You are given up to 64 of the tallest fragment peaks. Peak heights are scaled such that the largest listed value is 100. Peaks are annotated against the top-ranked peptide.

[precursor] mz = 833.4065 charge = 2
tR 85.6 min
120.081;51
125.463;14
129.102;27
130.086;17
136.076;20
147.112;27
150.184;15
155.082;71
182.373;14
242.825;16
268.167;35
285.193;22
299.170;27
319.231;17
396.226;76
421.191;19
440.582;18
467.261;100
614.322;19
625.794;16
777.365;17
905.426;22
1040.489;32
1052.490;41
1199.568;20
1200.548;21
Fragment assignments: 147.11 (y_1 +K) | 421.19 (y_3 +C(+57.02)N) | 777.37 (y_6 +VQE) | 905.43 (y_7 +Q) | 1052.49 (y_8 +F) | 1199.57 (y_9 +F) | 155.08 (b_2 +(+26.02)-AG) | 268.17 (b_3 +L) | 396.23 (b_4 +Q) | 467.26 (b_5 +A) | 614.32 (b_6 +F) | 129.10 (y_1-H2O) | 130.09 (y_1-NH3) | 299.17 (GLQ internal) | 120.08 (Imm-F)
Candidate sequences:
* (+26.02)-AGLQAFFQVQEC(+57.02)NK	90%
Monoisotopic mass: 1664.7981 Da
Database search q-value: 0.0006
Taxon: Homo sapiens
Observed mass: 1664.798 Da

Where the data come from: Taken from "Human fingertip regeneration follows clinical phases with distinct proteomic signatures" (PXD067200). The biological material was derived from Homo sapiens. Digested with trypsin. Acquisition instrument: Q Exactive HF.